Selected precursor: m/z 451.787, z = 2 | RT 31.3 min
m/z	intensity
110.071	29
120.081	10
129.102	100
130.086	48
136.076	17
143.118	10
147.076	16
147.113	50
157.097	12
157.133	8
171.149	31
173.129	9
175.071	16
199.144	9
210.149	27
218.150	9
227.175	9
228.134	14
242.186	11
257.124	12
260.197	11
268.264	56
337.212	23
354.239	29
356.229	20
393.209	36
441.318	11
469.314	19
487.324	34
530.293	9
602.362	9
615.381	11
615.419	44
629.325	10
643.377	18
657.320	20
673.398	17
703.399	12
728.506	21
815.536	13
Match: SSLKGGLLK
Estimated confidence: confident, 99%
Mods: none | Formula: C40H75N11O12 | Calculated mass: 901.5597 Da | Matched intensity: 50% | Bond coverage: 7 of 8 | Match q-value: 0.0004 | Source protein: UPF0711 protein C18orf21 (C18orf21, Q32NC0) | Position in protein: 212-220 | Neutral mass: 901.559 Da
Peak labels: 129.102 [y1-H2O]; 130.086 [y1-NH3]; 147.076 [a2]; 147.113 [y1]; 175.071 [b2]; 228.134 [b5-H2O++]; 242.186 [y2-H2O]; 260.197 [y2]; 356.229 [int LKGG]; 487.324 [y5]; 530.293 [b6]; 615.381 [a7]; 615.419 [y6]; 643.377 [b7]; 728.506 [y7]; 815.536 [y8]

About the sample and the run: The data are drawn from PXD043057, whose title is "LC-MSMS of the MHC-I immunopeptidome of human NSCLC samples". Species of origin: Homo sapiens. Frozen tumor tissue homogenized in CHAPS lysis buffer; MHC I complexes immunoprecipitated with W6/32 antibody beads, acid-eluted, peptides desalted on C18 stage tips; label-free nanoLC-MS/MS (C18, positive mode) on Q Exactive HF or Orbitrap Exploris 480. Recorded for this sample: material: lung tumor tissue; clinical group: non-small cell lung carcinoma; extract: MHC class I immunoprecipitation (W6/32), eluted peptides. Which protease was used? None; the peptides were measured undigested.